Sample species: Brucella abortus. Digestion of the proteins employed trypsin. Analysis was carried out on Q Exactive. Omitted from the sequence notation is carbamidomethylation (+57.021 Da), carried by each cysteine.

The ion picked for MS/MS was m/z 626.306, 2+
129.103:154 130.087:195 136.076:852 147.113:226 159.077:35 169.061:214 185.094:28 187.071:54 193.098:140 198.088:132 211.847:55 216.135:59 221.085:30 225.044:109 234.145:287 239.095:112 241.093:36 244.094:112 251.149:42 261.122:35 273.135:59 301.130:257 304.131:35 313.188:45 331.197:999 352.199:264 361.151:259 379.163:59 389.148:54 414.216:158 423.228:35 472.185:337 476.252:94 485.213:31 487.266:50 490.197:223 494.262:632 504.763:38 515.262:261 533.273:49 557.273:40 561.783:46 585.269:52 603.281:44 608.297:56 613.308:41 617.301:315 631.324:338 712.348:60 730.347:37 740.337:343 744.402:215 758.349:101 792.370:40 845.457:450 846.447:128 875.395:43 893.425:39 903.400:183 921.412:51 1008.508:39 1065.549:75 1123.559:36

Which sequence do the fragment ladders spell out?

Precursor at m/z 626.306 and 2+, hence neutral mass 1250.597 Da.

Reading the y ions from the C-terminus, with water plus a proton (19.018) as the start:
y1 147.113: +128.095 = K
y2 234.145: +87.032 = S
y3 331.197: +97.052 = P
y4 494.262: +163.065 = Y
y5 631.324: +137.062 = H
y6 744.402: +113.078 = L/I
y7 845.457: +101.055 = T
y8 1008.508: +163.051 = Y
y9 1065.549: +57.041 = G
Last y ion to whole peptide (MH+): 186.06 = a gap consistent with A + D, or E + G

b ladder (N-terminus first), start = proton (1.007):
b ion 187.071: +186.064 = a gap consistent with W, or A + D, or E + G
b ion 244.094: +57.023 = G
b ion 758.349: +514.255 = an unassigned stretch
b ion 921.412: +163.063 = Y
Last b -> MH+ - H2O (whole peptide): 312.18 = an unassigned stretch

What the steps support is [gap 186.064]GYTLHYPSK; they leave the rest open. Read L as L or I.

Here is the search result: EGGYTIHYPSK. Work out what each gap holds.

The gap of 186.064 is EG, calculated 186.064.
The whole peptide comes to 1250.593 Da, against 1250.597 measured.

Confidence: high
Fragment ions: 129.103 y1-H2O; 130.087 y1-NH3; 136.076 imm(Y); 147.113 y1; 159.077 a2; 169.061 b2-H2O; 185.094 internal PS; 187.071 b2; 216.135 y2-H2O; 234.145 y2; 244.094 b3; 251.149 internal IH; 261.122 internal YP; 273.135 internal HY-CO; 301.130 internal HY; 313.188 y3-H2O; 331.197 y3; 352.199 internal TIH; 379.163 internal GGYT; 389.148 b4-H2O; 414.216 internal IHY; 423.228 y7(2+); 476.252 y4-H2O; 485.213 internal HYPS; 490.197 b5-H2O; 494.262 y4; 504.763 y8(2+); 515.262 internal YTIH; 533.273 y9(2+); 561.783 y10(2+); 603.281 b6-H2O; 613.308 y5-H2O; 617.301 precursor-H2O(2+); 631.324 y5; 740.337 b7-H2O; 744.402 y6; 758.349 b7; 845.457 y7; 903.400 b8-H2O; 921.412 b8; 1008.508 y8; 1065.549 y9